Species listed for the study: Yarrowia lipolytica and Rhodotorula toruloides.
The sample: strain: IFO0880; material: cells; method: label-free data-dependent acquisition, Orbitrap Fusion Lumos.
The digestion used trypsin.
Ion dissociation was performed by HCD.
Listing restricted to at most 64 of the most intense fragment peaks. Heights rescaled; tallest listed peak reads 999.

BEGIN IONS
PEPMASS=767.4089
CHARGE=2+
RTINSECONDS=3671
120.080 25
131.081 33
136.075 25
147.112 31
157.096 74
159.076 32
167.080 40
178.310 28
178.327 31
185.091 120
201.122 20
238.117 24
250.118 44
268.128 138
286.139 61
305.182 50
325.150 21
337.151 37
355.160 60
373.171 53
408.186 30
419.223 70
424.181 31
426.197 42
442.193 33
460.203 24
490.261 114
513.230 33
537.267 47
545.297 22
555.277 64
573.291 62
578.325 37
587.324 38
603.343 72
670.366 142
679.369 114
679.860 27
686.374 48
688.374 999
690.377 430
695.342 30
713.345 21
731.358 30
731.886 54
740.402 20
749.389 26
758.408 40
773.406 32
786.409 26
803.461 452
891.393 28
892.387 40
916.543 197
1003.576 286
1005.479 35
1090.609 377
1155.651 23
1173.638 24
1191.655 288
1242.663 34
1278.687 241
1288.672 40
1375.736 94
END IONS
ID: ASPSTSSLISLANSAK - 99%
PTMs: none | Chemical formula: C64H112N18O25 | Precursor error: -0.9 ppm | Share of listed intensity explained: 82% | Bonds covered: 14 of 15 | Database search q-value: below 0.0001 | Measured neutral mass: 1532.803 Da | Order taken from the database: S14-A15
Fragment assignments: 688.374 [y14^2] | 803.461 [y8] | 690.377 [y7] | 1090.609 [y11] | 1191.655 [y12] | 1003.576 [y10] | 1278.687 [y13] | 916.543 [y9] | 268.128 [PST-18 internal] | 185.091 [SP internal] | 679.369 [y14-18^2] | 490.261 [y5] | 1375.736 [y14] | 157.096 [SP-28 internal] | 603.343 [y6] | 419.223 [y4] | 573.291 [PSTSSL internal] | 286.139 [PST internal] | 731.886 [y15^2] | 373.171 [SPST internal] | 305.182 [y3] | 426.197 [b5-18] | 758.408 [precursor-18^2] | 167.080 [SP-18 internal] | 587.324 [y12-18^2] | 513.230 [b6-18] | 131.081 [a2] | 159.076 [b2] | 147.112 [y1] | 731.358 [b8] | 679.860 [y14-17^2] | 1173.638 [y12-18] | 460.203 [PSTSS internal] | 238.117 [b3-18] | 713.345 [b8-18] | 325.150 [b4-18] | 201.122 [y2-17]